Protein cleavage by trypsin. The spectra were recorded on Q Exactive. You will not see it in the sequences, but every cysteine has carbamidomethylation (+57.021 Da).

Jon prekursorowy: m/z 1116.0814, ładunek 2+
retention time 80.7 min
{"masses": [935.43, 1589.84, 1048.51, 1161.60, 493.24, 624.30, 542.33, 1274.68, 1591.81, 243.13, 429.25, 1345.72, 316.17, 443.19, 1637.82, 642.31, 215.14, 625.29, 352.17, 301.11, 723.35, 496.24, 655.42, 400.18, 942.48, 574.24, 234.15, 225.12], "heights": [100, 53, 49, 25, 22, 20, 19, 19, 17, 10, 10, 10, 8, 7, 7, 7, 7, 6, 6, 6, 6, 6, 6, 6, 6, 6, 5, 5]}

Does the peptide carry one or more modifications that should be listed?
No modifications to list.

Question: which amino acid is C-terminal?
That is lysine (K).

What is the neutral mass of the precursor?
A neutral mass of 2230.148 Da follows from (m/z − 1.00728) × 2.

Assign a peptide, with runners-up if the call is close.
ELVGNEPFALLLPDMVMQSK (confidence 0.99)

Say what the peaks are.
- a2, 215.14
- b2-H2O, 225.12
- y2, 234.15
- b2, 243.13
- GNE internal, 301.11
- PFA internal, 316.17
- VGNE internal, 400.18
- PFAL internal, 429.25
- PDMV internal, 443.19
- y4, 493.24
- b5-NH3, 496.24
- PFALL internal, 542.33
- PDMVM internal, 574.24
- b6-H2O, 624.30
- b6-NH3, 625.29
- b6, 642.31
- PFALLL internal, 655.42
- y6, 723.35
- y8, 935.43
- y9, 1048.51
- y10, 1161.60
- y11, 1274.68
- y12, 1345.72
- y14, 1589.84